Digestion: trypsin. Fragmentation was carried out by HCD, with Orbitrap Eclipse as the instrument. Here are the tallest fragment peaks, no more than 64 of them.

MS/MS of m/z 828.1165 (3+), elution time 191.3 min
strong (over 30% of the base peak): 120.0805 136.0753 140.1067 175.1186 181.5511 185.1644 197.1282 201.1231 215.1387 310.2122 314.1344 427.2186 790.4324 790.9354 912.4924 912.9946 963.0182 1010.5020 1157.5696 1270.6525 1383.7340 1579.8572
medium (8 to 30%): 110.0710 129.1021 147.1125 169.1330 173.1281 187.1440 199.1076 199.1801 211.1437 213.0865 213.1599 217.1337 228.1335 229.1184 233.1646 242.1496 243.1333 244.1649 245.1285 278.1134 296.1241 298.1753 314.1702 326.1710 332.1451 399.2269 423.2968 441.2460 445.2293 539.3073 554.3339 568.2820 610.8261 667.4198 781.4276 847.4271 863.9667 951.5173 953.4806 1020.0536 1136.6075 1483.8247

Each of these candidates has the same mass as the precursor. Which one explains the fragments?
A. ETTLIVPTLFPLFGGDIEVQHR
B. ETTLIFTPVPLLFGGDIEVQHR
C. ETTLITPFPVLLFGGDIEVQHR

(C)
Matches (b and y ions) = 10 for A, 13 for B and 15 for C.

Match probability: 99%
Explained peaks: imm(H) (110.0710) | imm(F) (120.0805) | int PV-CO (169.1330) | y(1) (175.1186) | int VL-CO (185.1644) | int TL-CO (187.1440) | int PV (197.1282) | int TP (199.1076) | int DI-CO (201.1231) | b(2)-H2O (213.0865) | int VL (213.1599) | int TL (215.1387) | int PF-CO (217.1337) | int VQ (228.1335) | int DI (229.1184) | int IE (243.1333) | int PF (245.1285) | int PVL (310.2122) | b(3)-H2O (314.1344) | b(3) (332.1451) | int PVLL (423.2968) | b(4)-H2O (427.2186) | int PFPV (441.2460) | b(4) (445.2293) | y(4) (539.3073) | int PFPVL (554.3339) | int PFPVLL (667.4198) | y(6) (781.4276) | y(14)(2+) (790.4324) | y(14)(2+) M+1 (790.9354) | y(15)(2+) (863.9667) | y(16)(2+) (912.4924) | y(16)(2+) M+1 (912.9946) | y(8) (953.4806) | y(17)(2+) (963.0182) | y(9) (1010.5020) | y(10) (1157.5696) | y(11) (1270.6525) | y(12) (1383.7340) | y(14) (1579.8572)